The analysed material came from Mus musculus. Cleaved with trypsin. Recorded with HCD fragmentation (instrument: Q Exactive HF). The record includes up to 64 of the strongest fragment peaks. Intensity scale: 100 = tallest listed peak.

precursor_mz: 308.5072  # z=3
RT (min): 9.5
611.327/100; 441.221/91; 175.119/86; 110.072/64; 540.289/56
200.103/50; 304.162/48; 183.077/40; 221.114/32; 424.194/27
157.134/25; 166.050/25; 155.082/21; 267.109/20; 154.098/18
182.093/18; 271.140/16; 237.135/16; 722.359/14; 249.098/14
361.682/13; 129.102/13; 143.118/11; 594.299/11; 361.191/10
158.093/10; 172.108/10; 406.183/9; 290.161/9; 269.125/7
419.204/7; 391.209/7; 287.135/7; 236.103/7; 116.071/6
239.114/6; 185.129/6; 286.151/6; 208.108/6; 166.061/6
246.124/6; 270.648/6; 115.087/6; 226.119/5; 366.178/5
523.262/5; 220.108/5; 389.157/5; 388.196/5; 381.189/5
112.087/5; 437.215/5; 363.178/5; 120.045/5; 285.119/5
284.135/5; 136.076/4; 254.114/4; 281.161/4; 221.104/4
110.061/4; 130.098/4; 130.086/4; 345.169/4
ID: LAQAVHER (high, 99%)
Modified residues: none | Elemental formula: C39H66N14O12 | Backbone bonds with an ion: 6 of 7 | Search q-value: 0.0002 | Source protein: Acyl-coenzyme A thioesterase 2, mitochondrial (Acot2, Q9QYR9) | Position in protein: 161-168 | Precursor neutral mass: 922.500 Da | Stretches of unproven order: L1-A2
Labelled peaks: 175.119 is y1+ | 304.162 is y2+ | 441.221 is y3+ | 221.114 is y3++ | 540.289 is y4+ | 270.648 is y4++ | 611.327 is y5+ | 185.129 is b2+ | 158.093 is y1-NH3+ | 286.151 is y2-H2O+ | 287.135 is y2-NH3+ | 424.194 is y3-NH3+ | 523.262 is y4-NH3+ | 594.299 is y5-NH3+ | 722.359 is y6-NH3+ | 361.191 is y6-H2O++ | 361.682 is y6-NH3++ | 157.134 is a2+ | 172.108 is internal-AQ-CO | 200.103 is internal-AQ | 237.135 is internal-VH | 239.114 is internal-HE-CO | 249.098 is internal-HE-H2O | 267.109 is internal-HE | 271.140 is internal-AQA | 366.178 is internal-VHE | 437.215 is internal-AVHE | 110.072 is immonium H | 112.087 is immonium R-NH3